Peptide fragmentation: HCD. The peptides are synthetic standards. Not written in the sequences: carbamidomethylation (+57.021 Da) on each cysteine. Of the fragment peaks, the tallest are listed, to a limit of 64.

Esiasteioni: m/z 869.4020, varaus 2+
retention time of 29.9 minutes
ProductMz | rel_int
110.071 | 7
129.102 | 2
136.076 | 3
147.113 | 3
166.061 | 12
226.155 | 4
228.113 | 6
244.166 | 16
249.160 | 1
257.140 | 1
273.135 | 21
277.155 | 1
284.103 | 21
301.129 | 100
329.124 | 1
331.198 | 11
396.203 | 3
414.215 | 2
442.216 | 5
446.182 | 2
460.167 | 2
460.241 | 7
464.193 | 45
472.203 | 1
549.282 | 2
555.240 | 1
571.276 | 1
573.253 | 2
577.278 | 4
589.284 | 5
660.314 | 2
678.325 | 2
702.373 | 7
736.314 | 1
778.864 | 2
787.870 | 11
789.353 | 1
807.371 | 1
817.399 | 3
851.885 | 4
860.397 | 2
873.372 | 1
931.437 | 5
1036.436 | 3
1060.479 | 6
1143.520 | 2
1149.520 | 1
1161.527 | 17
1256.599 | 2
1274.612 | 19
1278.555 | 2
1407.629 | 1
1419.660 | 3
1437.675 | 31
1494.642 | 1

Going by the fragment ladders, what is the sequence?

Neutral precursor mass: 1736.789 Da, from m/z 869.4020 at charge 2+.

For the y series, read from the C-terminus and start from water plus a proton (19.018):
y1 147.113: +128.095 = K
y2 244.166: +97.053 = P
y3 331.198: +87.032 = S
y4 460.241: +129.043 = E
y5 589.284: +129.043 = E
y6 702.373: +113.089 = L/I
y7 817.399: +115.026 = D
y8 931.437: +114.038 = N
y9 1060.479: +129.042 = E
y10 1161.527: +101.048 = T
y11 1274.612: +113.085 = L/I
y12 1437.675: +163.063 = Y
Whole peptide (MH+) minus the last y ion: 300.12 = possibly H + Y, or N + W

Reading from the N-terminal end, the b series starts at a proton (1.007):
b2 301.129: +300.122 = possibly H + Y, or N + W
b3 464.193: +163.064 = Y
b4 577.278: +113.085 = L/I
b5 678.325: +101.047 = T
b6 807.371: +129.046 = E
b8 1036.436: +229.065 = possibly D + N
b9 1149.520: +113.084 = L/I
b10 1278.555: +129.035 = E
b12 1494.642: +216.087 = possibly D + T, or E + S
MH+ less water exceeds the last b ion by 225.14, corresponding to possibly K + P

Sequence with mass gaps: {300.122}YLTENDLEESPK. Read L as L or I.

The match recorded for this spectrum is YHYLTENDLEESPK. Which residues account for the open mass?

300.122 Da is YH, whose residues add up to 300.122.
Calculated mass 1736.789 Da; observed 1736.789 Da.

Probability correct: 99%
Peak assignments: H immonium 110.071 | y1-H2O 129.102 | Y immonium 136.076 | y1 147.113 | y2-H2O 226.155 | y2 244.166 | internal-YL-CO 249.160 | a2 273.135 | internal-YL 277.155 | b2 301.129 | y3 331.198 | internal-HYL 414.215 | b3-H2O 446.182 | internal-TEND 460.167 | y4 460.241 | b3 464.193 | internal-ENDL 472.203 | a4 549.282 | y5-H2O 571.276 | b4 577.278 | y5 589.284 | b5-H2O 660.314 | b5 678.325 | y6 702.373 | y13-H2O++ 778.864 | y13++ 787.870 | b6-H2O 789.353 | b6 807.371 | y7 817.399 | prec-H2O++ 860.397 | y8 931.437 | b8 1036.436 | y9 1060.479 | y10-H2O 1143.520 | b9 1149.520 | y10 1161.527 | y11-H2O 1256.599 | y11 1274.612 | b10 1278.555 | y12-H2O 1419.660 | y12 1437.675 | b12 1494.642